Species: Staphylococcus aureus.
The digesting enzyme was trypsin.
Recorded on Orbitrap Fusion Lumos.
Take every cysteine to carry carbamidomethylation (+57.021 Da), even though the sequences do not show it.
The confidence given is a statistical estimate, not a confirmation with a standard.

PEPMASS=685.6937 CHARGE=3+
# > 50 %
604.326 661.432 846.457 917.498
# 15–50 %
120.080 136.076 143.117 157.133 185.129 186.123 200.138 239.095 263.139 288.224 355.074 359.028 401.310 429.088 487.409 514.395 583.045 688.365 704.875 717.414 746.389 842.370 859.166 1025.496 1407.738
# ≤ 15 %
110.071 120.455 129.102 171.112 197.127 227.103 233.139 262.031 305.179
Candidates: {"AINPELDSQGLAEIAVESAK": 0.90}
PTMs: none
Chemical formula: C88H147N23O33
Calculated monoisotopic mass: 2054.0532 Da
Precursor error: +3.0 ppm
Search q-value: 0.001
Protein's organism: Staphylococcus aureus
Neutral mass: 2054.059 Da
Fragment annotation:
| m/z | ion |
|---|---|
| 917.50 | y9 |
| 604.33 | y6 |
| 846.46 | y8 |
| 717.41 | y7 |
| 157.13 | a2 |
| 1025.50 | b10 |
| 185.13 | b2 |
| 200.14 | y2-H2O |
| 305.18 | y3 |
| 129.10 | y1-H2O |